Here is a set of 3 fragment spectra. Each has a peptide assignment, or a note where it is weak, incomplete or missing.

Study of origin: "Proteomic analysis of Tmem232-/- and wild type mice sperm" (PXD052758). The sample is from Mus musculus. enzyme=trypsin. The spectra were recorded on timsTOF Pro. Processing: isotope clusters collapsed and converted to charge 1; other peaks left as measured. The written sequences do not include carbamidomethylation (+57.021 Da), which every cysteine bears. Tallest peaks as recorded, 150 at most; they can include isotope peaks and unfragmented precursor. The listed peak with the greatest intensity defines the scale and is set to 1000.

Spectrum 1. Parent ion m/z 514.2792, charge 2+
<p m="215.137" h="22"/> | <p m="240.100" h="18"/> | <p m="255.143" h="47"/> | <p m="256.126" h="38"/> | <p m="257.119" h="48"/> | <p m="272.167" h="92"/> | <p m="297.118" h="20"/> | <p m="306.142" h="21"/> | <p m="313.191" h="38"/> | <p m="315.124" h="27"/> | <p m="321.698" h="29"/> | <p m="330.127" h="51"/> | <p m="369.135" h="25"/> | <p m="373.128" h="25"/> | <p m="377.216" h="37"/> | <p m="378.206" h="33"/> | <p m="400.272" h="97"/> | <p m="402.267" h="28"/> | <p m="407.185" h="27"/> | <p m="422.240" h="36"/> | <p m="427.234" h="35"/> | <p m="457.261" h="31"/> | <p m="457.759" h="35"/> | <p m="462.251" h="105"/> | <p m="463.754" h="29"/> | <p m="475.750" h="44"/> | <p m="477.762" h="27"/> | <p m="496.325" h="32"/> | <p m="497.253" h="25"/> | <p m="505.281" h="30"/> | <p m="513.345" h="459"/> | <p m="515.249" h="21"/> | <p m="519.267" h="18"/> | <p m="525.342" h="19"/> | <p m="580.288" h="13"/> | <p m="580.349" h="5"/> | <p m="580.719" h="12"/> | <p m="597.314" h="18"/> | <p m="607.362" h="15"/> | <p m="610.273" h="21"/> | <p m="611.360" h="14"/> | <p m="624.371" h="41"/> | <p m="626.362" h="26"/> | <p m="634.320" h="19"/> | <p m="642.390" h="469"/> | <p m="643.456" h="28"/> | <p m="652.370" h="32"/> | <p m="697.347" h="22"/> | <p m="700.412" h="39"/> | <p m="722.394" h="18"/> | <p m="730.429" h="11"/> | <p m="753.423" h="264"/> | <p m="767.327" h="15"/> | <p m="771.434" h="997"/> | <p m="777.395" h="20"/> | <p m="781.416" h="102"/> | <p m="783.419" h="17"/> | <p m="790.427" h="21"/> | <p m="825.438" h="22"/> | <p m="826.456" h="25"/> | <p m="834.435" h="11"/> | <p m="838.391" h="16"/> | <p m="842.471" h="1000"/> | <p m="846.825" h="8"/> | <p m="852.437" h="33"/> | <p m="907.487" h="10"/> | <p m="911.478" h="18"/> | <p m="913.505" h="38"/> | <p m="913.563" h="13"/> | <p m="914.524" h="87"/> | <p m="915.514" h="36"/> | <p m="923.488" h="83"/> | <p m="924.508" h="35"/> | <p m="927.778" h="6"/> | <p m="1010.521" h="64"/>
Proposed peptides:
  NAAEELKPR: 0.95
Stretches of unproven order: E5-L6, P8-R9
Identified fragments: y(2)+ +PR (272.167), y(3)+ +K (400.272), y(5)+ +EL (642.390), y(5)++ (321.698), y(6)+ +E (771.434), y(7)+ +A (842.471), y(8)+ +A (913.505), y(8)++ (457.261), b(3)+ +NAA (257.119), y(2)-NH3+ (255.143), y(4)-NH3+ (496.325), y(5)-H2O+ (624.371), y(5)-NH3++ (313.191), y(6)-H2O+ (753.423), y(6)-H2O++ (377.216), y(7)-NH3+ (825.438), b(3)-NH3+ (240.100), b(4)-NH3+ (369.135), b(6)-H2O+ (610.273), p-H2O++ (505.281), int AEE (330.127), y(8)++ isotope (457.759)

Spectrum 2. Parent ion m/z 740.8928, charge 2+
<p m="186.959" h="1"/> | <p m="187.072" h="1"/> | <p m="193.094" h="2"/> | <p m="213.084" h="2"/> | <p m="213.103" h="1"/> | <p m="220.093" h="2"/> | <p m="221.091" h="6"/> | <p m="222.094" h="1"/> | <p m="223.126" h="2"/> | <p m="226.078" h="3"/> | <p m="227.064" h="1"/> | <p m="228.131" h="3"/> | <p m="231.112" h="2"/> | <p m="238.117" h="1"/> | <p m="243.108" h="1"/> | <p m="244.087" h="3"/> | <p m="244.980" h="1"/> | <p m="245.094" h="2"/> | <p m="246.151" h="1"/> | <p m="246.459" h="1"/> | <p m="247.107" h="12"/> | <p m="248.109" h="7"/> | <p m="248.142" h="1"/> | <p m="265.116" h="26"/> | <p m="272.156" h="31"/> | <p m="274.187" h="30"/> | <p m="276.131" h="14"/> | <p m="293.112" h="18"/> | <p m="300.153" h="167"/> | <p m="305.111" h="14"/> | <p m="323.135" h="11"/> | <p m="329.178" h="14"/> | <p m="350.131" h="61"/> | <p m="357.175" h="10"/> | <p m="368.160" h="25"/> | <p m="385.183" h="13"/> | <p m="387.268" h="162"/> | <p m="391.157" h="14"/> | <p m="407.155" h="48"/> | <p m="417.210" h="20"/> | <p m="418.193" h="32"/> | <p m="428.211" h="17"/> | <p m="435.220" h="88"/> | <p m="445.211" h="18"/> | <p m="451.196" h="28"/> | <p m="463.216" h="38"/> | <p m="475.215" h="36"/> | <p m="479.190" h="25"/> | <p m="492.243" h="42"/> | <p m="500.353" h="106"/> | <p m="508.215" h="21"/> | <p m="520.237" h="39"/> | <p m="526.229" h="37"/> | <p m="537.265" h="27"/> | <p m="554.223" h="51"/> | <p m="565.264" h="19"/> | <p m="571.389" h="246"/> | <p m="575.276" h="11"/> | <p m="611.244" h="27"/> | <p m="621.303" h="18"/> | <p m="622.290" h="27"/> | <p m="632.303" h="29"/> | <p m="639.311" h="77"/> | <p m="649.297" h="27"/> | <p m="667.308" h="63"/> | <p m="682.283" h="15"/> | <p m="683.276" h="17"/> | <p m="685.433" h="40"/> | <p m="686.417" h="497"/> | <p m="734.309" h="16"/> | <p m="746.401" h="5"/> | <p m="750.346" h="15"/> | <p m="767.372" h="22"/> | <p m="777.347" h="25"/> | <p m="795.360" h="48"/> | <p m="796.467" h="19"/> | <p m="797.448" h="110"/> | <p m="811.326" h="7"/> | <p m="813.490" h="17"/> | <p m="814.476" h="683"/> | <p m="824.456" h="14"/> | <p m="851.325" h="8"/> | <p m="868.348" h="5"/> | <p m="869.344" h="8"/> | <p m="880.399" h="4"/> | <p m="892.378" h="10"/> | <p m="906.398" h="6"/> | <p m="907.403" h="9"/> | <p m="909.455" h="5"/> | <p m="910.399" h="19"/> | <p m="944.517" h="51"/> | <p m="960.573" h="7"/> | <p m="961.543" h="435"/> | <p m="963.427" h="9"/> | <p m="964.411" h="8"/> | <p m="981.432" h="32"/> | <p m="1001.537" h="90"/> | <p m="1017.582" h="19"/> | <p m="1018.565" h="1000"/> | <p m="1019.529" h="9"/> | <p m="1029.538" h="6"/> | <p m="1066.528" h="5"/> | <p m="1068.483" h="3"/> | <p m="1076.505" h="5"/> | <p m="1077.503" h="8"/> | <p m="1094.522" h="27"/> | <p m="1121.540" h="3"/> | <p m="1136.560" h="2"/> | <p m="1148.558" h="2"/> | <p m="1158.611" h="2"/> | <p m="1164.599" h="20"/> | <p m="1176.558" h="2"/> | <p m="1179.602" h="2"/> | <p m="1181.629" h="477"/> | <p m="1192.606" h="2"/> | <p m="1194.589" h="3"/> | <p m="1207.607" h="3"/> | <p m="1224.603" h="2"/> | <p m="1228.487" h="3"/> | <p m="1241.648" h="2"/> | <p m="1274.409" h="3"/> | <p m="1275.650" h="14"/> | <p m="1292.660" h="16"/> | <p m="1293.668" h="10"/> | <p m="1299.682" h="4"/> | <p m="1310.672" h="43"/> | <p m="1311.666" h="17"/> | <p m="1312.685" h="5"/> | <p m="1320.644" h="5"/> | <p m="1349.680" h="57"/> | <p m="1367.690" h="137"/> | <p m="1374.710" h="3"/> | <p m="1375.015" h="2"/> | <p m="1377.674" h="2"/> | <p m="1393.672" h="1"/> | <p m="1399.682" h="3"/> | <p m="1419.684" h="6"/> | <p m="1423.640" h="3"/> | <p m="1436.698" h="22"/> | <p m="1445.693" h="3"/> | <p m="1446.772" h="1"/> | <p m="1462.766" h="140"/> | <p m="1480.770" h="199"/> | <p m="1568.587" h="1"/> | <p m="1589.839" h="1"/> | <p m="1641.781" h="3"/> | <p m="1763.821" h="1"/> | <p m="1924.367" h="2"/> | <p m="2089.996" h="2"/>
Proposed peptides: no confident match

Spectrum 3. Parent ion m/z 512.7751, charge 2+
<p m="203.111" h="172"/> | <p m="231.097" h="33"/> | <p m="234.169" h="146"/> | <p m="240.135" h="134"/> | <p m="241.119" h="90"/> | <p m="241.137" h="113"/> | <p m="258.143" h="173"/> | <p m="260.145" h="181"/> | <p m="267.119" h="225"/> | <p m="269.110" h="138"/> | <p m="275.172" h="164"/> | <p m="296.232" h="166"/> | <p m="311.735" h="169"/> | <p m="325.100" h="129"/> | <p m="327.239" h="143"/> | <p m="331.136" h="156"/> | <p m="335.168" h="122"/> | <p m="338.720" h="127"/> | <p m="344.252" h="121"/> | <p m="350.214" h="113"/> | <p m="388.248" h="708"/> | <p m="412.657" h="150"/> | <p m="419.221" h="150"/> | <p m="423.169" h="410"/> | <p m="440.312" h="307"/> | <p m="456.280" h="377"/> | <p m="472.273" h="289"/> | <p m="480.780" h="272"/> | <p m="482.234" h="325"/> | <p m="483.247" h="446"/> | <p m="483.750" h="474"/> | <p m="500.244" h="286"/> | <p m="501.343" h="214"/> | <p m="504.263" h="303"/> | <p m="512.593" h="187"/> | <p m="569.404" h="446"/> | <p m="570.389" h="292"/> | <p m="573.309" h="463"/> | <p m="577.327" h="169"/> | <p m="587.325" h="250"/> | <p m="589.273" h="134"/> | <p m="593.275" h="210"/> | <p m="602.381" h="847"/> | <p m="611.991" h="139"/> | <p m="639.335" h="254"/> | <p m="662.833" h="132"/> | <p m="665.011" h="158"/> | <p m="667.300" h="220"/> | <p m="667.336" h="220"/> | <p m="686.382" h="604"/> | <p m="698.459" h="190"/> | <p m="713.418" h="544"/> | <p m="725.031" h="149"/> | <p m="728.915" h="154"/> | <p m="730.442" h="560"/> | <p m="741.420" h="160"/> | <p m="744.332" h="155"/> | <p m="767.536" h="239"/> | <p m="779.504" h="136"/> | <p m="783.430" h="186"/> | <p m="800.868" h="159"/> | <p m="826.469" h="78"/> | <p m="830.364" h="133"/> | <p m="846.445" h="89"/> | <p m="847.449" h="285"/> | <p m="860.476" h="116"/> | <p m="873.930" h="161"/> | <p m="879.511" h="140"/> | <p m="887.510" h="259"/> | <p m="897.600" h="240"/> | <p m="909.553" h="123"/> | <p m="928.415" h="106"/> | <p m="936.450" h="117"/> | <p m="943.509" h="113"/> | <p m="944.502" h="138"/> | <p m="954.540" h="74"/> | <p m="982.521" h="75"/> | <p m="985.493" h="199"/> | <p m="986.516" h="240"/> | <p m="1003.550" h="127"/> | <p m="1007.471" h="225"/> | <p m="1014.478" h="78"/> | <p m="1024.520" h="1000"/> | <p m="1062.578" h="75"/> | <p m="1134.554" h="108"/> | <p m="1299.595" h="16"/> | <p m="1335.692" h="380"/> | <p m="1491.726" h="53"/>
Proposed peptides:
  M[Oxidation]FQTLIQK: 0.80
  none of these: 0.20
Identified fragments: y(2)+ +QK (275.172), y(3)+ +I (388.248), y(4)+ +L (501.343), y(5)+ +T (602.381), y(6)+ +Q (730.442), b(3)+ +M[Oxidation]FQ (423.169), y(2)-NH3+ (258.143), y(6)-NH3+ (713.418), y(7)-NH3+ (860.476), b(6)-CH4SO+ (686.382), a(2)+ (267.119), p-CH4SO++ (480.780), p-NH3++ (504.263), int QTLI (456.280)